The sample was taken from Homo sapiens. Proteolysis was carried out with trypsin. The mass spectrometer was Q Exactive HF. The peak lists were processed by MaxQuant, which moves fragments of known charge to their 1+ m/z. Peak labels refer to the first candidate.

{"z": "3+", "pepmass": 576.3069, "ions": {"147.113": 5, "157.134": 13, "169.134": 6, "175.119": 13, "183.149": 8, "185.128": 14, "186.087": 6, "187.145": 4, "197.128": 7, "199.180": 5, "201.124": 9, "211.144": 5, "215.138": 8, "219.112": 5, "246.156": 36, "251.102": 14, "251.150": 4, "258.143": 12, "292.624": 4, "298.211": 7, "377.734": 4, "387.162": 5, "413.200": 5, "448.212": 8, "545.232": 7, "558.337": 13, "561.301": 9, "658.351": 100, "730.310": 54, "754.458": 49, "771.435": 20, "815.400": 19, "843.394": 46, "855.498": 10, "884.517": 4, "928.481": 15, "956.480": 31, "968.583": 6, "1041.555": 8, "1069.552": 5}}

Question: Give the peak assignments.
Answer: 175.119: y1 | 246.156: y2 | 448.212: y4 | 561.301: y5 | 658.351: y6 | 771.435: y7 | 884.517: y8 | 387.162: b3 | 545.232: b5 | 730.310: b7 | 843.394: b8 | 956.480: b9 | 1069.552: b10 | 292.624: b6-H2O 2+ | 815.400: a8 | 928.481: a9 | 183.149: internal-LP-CO | 186.087: internal-GQ | 201.124: internal-LS | 211.144: internal-LP | 413.200: internal-PLSD

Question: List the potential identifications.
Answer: RDDGTGQLLLPLSDAR
How sure: secure, 99%
Close rivals: none

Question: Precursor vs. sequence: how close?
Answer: m/z calculated: 576.3076. Resulting error: -1.2 ppm.

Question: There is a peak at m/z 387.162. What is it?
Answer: m/z 387.162 = b3; the first 3 residues (RDD), charge 1+.

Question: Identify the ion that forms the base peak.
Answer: m/z 658.351, ion y6, the last 6 residues (PLSDAR), charge 1+.

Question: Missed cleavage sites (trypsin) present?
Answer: Yes, 1: after R1.